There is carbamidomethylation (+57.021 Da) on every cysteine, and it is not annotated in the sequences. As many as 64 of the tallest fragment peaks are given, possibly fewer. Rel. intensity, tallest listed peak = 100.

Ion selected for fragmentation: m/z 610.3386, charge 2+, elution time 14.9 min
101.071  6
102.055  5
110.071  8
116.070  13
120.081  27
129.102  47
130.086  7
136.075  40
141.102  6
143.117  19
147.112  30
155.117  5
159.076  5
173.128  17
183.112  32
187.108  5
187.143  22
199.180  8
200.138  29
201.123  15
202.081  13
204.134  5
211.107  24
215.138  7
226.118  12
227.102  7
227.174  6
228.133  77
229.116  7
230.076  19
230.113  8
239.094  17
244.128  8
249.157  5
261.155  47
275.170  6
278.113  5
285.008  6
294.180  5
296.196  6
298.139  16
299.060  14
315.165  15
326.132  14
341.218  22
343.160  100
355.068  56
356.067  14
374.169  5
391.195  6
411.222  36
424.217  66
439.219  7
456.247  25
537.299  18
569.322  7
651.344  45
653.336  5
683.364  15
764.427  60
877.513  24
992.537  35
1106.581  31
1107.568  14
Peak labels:
y1-18 129.102
y1-17 130.086
Y immonium 136.075
y1 147.112
int LL-28 199.180
a2 200.138
int DL-28 201.123
int ND-28 202.081
b2-17 211.107
int LL 227.174
b2 228.133
int DL 229.116
int ND 230.076
y2-17 244.128
y2 261.155
int YN 278.113
a3 315.165
b3-17 326.132
int LLN 341.218
b3 343.160
int NIY 391.195
y3 424.217
b4-17 439.219
b4 456.247
y4 537.299
b5 569.322
y5 651.344
b6 683.364
y6 764.427
y7 877.513
y8 992.537
y9 1106.581
Assignment: INDLLNIYNK
Confidence in the match: near certain, 99%
PTMs: none | Formula: C55H90N14O17 | Theoretical neutral mass: 1218.6608 Da | Intensity explained: 68% | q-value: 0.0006 | Source protein: eIF-2-alpha kinase activator GCN1 (gcn1, Q54WR2) | Position in protein: 257-266 | Organism: Dictyostelium discoideum | Neutral mass: 1218.663 Da

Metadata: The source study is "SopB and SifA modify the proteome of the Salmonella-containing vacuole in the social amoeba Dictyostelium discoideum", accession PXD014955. The study covers Dictyostelium discoideum and Salmonella enterica subsp. enterica serovar Typhimurium str. 14028S. Conditions of this sample: fraction: gel slice 2. Digested with trypsin. Fragmentation: HCD; instrument: Q Exactive.